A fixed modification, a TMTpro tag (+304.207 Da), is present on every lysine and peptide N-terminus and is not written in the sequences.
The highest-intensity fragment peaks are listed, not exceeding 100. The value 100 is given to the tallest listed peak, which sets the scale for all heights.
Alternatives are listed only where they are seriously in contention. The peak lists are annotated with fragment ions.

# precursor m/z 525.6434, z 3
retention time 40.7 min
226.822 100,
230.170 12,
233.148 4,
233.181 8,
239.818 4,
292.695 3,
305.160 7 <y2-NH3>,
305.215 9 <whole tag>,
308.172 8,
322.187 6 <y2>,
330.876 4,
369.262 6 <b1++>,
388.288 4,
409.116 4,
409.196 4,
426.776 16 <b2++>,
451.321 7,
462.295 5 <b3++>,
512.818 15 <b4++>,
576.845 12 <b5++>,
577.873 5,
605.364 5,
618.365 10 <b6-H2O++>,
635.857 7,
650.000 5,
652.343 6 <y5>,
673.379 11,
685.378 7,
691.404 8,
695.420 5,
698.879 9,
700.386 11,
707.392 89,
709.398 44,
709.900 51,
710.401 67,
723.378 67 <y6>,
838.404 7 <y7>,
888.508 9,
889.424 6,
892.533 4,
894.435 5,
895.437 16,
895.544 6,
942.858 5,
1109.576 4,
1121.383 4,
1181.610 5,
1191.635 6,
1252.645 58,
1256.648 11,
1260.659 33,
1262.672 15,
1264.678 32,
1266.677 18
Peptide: KDATQTFR
Posterior probability: 0.99
PTMs: only the fixed ones; Formula: C57[13C]14H117N15[15N]4O20; Precursor error: +0.7 ppm; Backbone bonds with an ion: 6 of 7; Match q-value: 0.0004; From protein: ABC-type transport system, permease component (Bd0342, Q6MQW1); Protein positions: 173-180; Taxon: Bdellovibrio bacteriovorus; Residues the ladder does not order: F7-R8

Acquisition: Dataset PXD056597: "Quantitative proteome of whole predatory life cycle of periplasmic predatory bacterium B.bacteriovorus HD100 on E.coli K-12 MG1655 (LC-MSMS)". The biological source of the sample is Bdellovibrio bacteriovorus HD100. Experimental condition: strain: HD100 and K-12 MG1655; material: cell pellet; genotype: wild type; medium: Ca/HEPES buffer. Protein cleavage by trypsin. MS/MS acquired on Orbitrap Fusion Lumos.